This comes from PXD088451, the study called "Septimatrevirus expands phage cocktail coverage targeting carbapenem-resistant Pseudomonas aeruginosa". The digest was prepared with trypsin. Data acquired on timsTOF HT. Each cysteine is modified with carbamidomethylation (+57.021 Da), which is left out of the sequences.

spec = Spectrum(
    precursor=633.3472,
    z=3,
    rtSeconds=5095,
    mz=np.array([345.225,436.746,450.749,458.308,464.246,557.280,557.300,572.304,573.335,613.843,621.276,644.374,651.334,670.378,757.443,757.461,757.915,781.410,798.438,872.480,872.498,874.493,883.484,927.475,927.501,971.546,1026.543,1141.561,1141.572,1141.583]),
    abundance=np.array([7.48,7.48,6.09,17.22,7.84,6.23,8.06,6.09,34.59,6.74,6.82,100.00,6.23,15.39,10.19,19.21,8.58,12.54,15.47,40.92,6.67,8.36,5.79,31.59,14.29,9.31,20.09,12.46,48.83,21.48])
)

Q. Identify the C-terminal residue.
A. Arginine [R].

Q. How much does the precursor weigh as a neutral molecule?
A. 1897.020 Da. Working: subtract the proton mass 1.00728 from the m/z, then multiply by 3.

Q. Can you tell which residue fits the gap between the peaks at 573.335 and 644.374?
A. The spacing of 71.039 matches alanine (A), whose residue mass is 71.037.

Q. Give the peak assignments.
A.
* 345.225 = y3
* 458.308 = y4
* 573.335 = y5
* 644.374 = y6
* 757.461 = y7
* 872.480 = y8
* 436.746 = y8^2
* 971.546 = y9
* 557.300 = b5
* 670.378 = b6
* 798.438 = b7
* 927.475 = b8
* 464.246 = b8^2
* 1026.543 = b9
* 1141.572 = b10
* 781.410 = b7-NH3

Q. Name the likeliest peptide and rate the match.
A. VKVDDLQEVDIADLLGR, very high, 99%

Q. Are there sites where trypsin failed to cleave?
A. Yes, 1: after K2.

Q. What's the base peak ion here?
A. The peak at m/z 644.374 belongs to y6, i.e. the last 6 residues (ADLLGR), charge 1+.